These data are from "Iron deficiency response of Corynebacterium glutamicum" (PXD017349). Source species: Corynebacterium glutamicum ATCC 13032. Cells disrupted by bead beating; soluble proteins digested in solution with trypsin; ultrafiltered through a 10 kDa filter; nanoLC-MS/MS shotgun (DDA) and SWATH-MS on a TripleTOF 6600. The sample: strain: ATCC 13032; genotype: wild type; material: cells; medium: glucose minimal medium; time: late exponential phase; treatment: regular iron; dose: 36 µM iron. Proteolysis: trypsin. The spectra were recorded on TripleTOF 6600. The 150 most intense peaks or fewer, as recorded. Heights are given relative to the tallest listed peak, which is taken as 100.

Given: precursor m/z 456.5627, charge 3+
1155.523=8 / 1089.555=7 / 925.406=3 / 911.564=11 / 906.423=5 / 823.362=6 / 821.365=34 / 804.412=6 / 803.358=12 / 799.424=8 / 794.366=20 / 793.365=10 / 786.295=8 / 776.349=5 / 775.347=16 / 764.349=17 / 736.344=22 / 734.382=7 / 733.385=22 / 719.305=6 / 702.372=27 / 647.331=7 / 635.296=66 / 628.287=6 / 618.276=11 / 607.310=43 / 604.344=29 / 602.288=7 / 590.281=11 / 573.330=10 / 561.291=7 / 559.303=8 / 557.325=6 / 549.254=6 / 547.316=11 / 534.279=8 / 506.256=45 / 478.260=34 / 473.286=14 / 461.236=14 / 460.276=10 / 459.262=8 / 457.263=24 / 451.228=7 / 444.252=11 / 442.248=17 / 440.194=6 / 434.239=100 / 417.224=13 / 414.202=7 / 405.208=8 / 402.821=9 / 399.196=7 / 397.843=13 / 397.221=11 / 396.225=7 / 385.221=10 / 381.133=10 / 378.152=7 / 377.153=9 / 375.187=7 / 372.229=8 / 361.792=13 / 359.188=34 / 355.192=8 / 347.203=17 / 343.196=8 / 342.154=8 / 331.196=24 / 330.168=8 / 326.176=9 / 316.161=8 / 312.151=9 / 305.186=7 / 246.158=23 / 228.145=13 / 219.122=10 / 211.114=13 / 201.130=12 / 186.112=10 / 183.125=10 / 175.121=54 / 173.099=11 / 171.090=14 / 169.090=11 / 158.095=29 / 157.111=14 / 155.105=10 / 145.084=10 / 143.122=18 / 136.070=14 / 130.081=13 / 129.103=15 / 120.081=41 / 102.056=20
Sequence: RAMFEEGISTAR (almost certain)
Chemical formula: C57H94N18O19S
Monoisotopic mass: 1366.6663 Da
Precursor mass error: -0.0 ppm
Explained intensity: 50%
Backbone bonds with an ion: 10 of 11
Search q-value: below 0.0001
Organism: Corynebacterium glutamicum
Precursor neutral mass: 1366.666 Da
Fragment matches:
E immonium: 102.056
F immonium: 120.081
y1-18: 157.111
y1-17: 158.095
b3-18(2+): 171.090
y1: 175.121
b2: 228.145
y2: 246.158
a3: 331.196
b3-17: 342.154
y3: 347.203
b3: 359.188
y4: 434.239
a4: 478.260
b4: 506.256
y5: 547.316
y6: 604.344
b5-17: 618.276
b5: 635.296
y7: 733.385
y7 isotope: 734.382
a6: 736.344
b6: 764.349
a7: 793.365
b7-18: 803.358
b7: 821.365